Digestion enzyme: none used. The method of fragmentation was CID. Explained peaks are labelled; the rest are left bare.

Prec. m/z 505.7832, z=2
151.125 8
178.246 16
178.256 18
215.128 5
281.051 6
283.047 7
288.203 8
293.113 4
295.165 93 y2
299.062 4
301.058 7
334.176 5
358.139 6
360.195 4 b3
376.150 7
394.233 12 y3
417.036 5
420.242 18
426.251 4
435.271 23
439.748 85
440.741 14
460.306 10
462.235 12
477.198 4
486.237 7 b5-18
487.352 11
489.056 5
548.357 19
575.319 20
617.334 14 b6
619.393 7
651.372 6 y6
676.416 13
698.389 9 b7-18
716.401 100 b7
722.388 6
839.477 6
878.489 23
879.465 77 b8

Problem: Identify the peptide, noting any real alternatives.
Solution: VLM(ox)GSLVYL
Chance of being right: 0.90
Runners-up: VEM(ox)KLVYI 0.05
More than one peptide fits the precursor and some of the fragments.
Another precursor seems to contribute: GLYGAIFRL (2+, m/z 505.30): y2 288.203, b3 334.176, y3 435.271, b5 462.235, y4 548.357, b6 575.319, y5 619.393, y6 676.416, b7 722.388, y7 839.477, b8 878.489